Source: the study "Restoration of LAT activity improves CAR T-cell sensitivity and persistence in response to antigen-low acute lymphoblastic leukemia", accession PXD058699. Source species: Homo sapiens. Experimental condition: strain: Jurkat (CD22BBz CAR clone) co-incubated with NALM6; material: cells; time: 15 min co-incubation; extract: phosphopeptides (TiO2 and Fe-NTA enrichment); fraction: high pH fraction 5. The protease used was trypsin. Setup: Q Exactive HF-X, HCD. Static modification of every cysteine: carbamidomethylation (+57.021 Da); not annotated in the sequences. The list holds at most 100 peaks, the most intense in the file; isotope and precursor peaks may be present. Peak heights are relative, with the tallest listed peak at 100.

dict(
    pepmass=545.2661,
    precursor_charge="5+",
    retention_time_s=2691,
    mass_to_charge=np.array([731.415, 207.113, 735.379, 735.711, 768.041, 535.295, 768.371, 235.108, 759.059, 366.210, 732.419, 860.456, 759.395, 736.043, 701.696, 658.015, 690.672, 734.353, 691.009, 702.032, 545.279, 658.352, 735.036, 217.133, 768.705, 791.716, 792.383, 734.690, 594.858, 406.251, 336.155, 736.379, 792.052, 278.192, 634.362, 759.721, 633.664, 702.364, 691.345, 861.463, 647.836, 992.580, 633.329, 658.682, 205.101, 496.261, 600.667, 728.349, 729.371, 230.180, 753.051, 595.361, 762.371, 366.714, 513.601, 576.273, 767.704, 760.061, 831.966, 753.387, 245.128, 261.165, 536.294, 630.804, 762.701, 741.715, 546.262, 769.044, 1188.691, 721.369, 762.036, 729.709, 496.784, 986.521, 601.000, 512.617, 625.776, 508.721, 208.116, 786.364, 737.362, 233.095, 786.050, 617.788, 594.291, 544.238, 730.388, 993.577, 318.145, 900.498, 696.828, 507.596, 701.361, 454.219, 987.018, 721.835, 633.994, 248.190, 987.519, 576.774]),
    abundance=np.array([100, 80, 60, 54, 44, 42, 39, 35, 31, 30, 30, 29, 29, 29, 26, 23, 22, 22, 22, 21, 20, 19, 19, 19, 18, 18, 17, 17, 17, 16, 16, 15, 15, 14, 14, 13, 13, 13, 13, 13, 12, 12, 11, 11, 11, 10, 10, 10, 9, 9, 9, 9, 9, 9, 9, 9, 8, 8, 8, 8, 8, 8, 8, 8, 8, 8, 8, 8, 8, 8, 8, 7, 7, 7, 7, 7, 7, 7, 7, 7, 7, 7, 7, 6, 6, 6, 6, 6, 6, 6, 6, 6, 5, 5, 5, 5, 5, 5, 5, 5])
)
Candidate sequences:
* SVYATMGDHENR[Label:13C(6)]S[Phospho]PVK[Label:2H(4)]EPVEQPR[Label:13C(6)] | 99%
Molecular formula: C99[13C]12H173[2H]4N34O41PS | Mass error: +0.7 ppm | Explained intensity: 46% | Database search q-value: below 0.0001 | Measured neutral mass: 2721.294 Da | Residues whose order the peaks leave open: S1-Y3, G7-D8, H9-S13, P14-V15, P22-R23
Ions assigned: y2-NH3 (261.165); y2 (278.192); internal-YAT-H2O (318.145); internal-YAT (336.155); y6²⁺ (366.210); y6²⁺ iso1 (366.714); y3 (406.251); y8²⁺ (496.784); y4 (535.295); y4 iso1 (536.294); y10²⁺ (594.858); y10²⁺ iso1 (595.361); y15³⁺ (633.329); y15³⁺ iso1 (633.664); y15³⁺ iso2 (633.994); y5 (634.362); y17³⁺ (690.672); y17³⁺ iso1 (691.009); y17³⁺ iso2 (691.345); y6 (731.415); y6 iso1 (732.419); y18³⁺ (734.353); y18³⁺ iso1 (734.690); y19³⁺ (768.041); y19³⁺ iso1 (768.371); y19³⁺ iso2 (768.705); y19³⁺ iso3 (769.044); y20³⁺ (791.716); y20³⁺ iso1 (792.052); y20³⁺ iso2 (792.383); y14-H3PO4²⁺ (831.966); y7 (860.456); y7 iso1 (861.463); y15-H3PO4²⁺ (900.498); y17-H3PO4²⁺ (986.521); y17-H3PO4²⁺ iso1 (987.018); y17-H3PO4²⁺ iso2 (987.519); y8 (992.580); y8 iso1 (993.577); y10 (1188.691)